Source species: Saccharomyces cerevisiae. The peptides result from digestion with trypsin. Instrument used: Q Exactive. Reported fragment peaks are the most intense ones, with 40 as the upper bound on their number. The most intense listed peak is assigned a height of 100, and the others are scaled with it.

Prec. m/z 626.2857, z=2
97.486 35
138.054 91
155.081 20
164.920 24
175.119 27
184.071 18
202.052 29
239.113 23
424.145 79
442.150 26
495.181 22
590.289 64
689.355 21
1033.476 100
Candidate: AM(+15.99)DTQVQSAER (0.90)
Molecular formula: C48H82N16O21S
Precursor mass error: +0.6 ppm
Bond coverage: 4 of 10
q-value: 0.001
Annotation: 155.081 (b2-CH4SO), 175.119 (y1), 590.289 (y5), 689.355 (y6), 1033.476 (y9)